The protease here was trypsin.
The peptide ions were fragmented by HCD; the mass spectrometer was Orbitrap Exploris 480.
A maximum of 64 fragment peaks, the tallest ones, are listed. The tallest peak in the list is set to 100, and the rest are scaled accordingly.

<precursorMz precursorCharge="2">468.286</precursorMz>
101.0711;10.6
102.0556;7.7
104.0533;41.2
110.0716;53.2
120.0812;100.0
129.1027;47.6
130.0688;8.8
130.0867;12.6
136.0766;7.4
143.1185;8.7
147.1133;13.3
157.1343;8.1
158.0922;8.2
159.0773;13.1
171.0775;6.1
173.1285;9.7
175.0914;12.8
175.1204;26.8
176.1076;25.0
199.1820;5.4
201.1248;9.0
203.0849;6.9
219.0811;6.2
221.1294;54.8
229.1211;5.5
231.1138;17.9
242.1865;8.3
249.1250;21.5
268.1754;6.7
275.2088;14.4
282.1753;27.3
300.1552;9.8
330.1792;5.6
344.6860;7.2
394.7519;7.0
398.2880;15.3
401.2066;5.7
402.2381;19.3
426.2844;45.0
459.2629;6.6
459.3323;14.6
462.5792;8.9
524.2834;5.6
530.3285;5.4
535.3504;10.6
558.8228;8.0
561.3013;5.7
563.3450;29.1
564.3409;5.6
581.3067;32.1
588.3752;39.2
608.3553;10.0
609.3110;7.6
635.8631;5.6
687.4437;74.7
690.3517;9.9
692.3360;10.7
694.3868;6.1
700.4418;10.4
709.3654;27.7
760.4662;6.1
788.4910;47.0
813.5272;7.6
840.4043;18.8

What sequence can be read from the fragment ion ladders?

The precursor m/z of 468.286 at charge 2+ translates to a neutral mass of 934.557 Da.

From a start of water plus a proton (19.018), the y ions read from the C-terminal end:
y1 147.1133: +128.0955 = K
y2 275.2088: +128.0955 = K
y4 459.3323: +184.1235 = tentatively A + L/I, order unknown
y5 588.3752: +129.0429 = E
y6 687.4437: +99.0685 = V
y7 788.4910: +101.0473 = T
Remaining mass between the last y ion and MH+: 147.07 = F

So far the sequence reads FTVE[gap 184.1235]KK, with masses in place of the unread parts.

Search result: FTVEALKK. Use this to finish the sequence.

- AL: calculated 184.121, observed 184.1235
Whole peptide: calculated 934.549 Da, measured 934.557.

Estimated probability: 99%
Identified fragments:
y1	147.1133
y2	275.2088
y4	459.3323
y5	588.3752
y6	687.4437
y7	788.4910
y7^2+	394.7519
b2	249.1250
y1-H2O	129.1027
y1-NH3	130.0867
b2-H2O	231.1138
b3-H2O	330.1792
a2	221.1294
VEA internal	300.1552
TVEA internal	401.2066
imm(E)	102.0556
imm(F)	120.0812